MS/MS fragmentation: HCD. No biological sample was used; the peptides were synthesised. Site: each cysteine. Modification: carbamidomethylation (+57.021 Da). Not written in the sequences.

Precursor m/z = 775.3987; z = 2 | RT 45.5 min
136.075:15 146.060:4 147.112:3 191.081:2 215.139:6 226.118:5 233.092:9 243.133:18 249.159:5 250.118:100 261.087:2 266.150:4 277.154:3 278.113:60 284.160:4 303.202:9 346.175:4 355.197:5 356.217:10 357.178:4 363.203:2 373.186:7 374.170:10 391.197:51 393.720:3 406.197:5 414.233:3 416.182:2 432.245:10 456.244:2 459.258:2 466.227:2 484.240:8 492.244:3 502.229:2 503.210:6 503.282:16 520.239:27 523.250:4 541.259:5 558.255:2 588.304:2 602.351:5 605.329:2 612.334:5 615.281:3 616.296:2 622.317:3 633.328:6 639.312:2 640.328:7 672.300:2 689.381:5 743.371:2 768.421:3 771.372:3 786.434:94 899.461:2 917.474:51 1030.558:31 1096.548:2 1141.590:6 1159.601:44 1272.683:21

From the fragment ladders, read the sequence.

The precursor's neutral mass is 1548.783 Da, given m/z 775.3987 and charge 2+.

y ladder, starting at 19.018 for water plus a proton, read from the C-terminus:
y1 147.112: +128.094 = K
y? 303.202: +156.090 = maybe R, or G + V; order not shown
y? 432.245: +129.043 = E
y? 503.282: +71.037 = A
y? 602.351: +99.069 = V
y? 689.381: +87.030 = S
y? 786.434: +97.053 = P
y? 917.474: +131.040 = M
y? 1030.558: +113.084 = L/I
y? 1159.601: +129.043 = E
y? 1272.683: +113.082 = L/I
Whole peptide (MH+) minus the last y ion: 277.11 = maybe N + Y; order not shown

b ions read from the N-terminal end; the starting point is a proton (1.007):
b2 278.113: +277.106 = maybe N + Y; order not shown
b3 391.197: +113.084 = L/I
b4 520.239: +129.042 = E
b5 633.328: +113.089 = L/I

Together the steps give [gap 277.106]LELMPSVAE[gap 156.090]K, with each open stretch written as its mass. L is written for L/I.

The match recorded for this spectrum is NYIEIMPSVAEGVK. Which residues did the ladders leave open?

277.106 Da is NY, whose residues add up to 277.106.
156.090 Da is GV, whose residues add up to 156.090.
The whole peptide comes to 1548.786 Da, against 1548.783 measured.

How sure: 99%
Interpreted peaks:
* 147.112 = y(1)+
* 303.202 = y(3)+
* 432.245 = y(4)+
* 503.282 = y(5)+
* 602.351 = y(6)+
* 689.381 = y(7)+
* 786.434 = y(8)+
* 393.720 = y(8)++
* 917.474 = y(9)+
* 1030.558 = y(10)+
* 1159.601 = y(11)+
* 1272.683 = y(12)+
* 278.113 = b(2)+
* 391.197 = b(3)+
* 520.239 = b(4)+
* 633.328 = b(5)+
* 414.233 = y(4)-H2O+
* 768.421 = y(8)-H2O+
* 899.461 = y(9)-H2O+
* 1141.590 = y(11)-H2O+
* 261.087 = b(2)-NH3+
* 373.186 = b(3)-H2O+
* 374.170 = b(3)-NH3+
* 502.229 = b(4)-H2O+
* 503.210 = b(4)-NH3+
* 616.296 = b(5)-NH3+
* 250.118 = a(2)+
* 363.203 = a(3)+
* 492.244 = a(4)+
* 605.329 = a(5)+
* 215.139 = int. IE-CO
* 243.133 = int. IE
* 249.159 = int. YI-CO
* 266.150 = int. PSV-H2O
* 277.154 = int. YI
* 284.160 = int. PSV
* 355.197 = int. PSVA
* 356.217 = int. IEI
* 357.178 = int. VAEG
* 406.197 = int. YIE
* 484.240 = int. PSVAE
* 541.259 = int. PSVAEG
* 136.075 = Imm-Y